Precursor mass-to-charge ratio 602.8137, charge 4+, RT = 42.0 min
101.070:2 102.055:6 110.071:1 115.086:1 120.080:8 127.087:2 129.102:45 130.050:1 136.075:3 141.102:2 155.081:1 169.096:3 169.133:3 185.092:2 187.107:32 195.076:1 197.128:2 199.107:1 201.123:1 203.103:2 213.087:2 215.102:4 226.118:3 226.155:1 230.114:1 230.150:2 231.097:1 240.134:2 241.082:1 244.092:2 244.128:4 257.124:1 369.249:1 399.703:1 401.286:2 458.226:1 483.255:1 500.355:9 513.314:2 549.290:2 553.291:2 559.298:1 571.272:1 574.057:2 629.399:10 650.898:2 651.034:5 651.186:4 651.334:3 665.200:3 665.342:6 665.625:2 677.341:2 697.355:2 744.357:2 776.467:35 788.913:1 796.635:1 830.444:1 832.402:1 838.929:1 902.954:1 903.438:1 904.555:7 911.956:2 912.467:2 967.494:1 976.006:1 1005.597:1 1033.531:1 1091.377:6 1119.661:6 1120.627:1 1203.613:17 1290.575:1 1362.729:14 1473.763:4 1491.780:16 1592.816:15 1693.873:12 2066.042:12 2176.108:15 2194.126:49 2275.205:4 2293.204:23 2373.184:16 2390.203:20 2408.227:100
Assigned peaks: 102.06 -> imm E | 120.08 -> imm F | 185.09 -> internal TT-H2O | 187.11 -> a2 | 203.10 -> internal TT | 213.09 -> internal ET-H2O | 215.10 -> b2 | 230.15 -> internal TK | 231.10 -> internal ET | 244.09 -> internal EN | 244.13 -> internal KD | 399.70 -> b7-H2O^2 | 401.29 -> y3 | 458.23 -> b4 | 500.36 -> y4 | 549.29 -> y18^4 | 574.06 -> y19^4 | 629.40 -> y5 | 697.36 -> b6-H2O | 776.47 -> y6 | 838.93 -> y14-NH3^2 | 902.95 -> y15-H2O^2 | 903.44 -> y15-NH3^2 | 904.56 -> y7 | 911.96 -> y15^2 | 967.49 -> y16-NH3^2 | 976.01 -> y16^2 | 1005.60 -> y8 | 1033.53 -> y17^2 | 1119.66 -> y9 | 1362.73 -> y11 | 1473.76 -> y12-H2O | 1491.78 -> y12 | 1592.82 -> y13 | 1693.87 -> y14 | 2066.04 -> y17 | 2176.11 -> y18-H2O | 2194.13 -> y18 | 2275.21 -> y19-H2O | 2293.20 -> y19 | 2408.23 -> precursor
What it could be:
#1 DVKDKETTENENTKFEVRLL - firm, 99%
Elemental formula: C103H170N28O38
Theoretical neutral mass: 2407.2231 Da
Precursor mass error: +1.1 ppm
Explained intensity: 69%
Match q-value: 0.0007
Source protein: Secretogranin-1 (CHGB, P05060)
Neutral mass: 2407.226 Da

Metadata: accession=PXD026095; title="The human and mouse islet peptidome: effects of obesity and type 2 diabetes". Organisms in this study: Homo sapiens and Mus musculus. Undigested sample; no protease applied. Analysis was carried out on Q Exactive.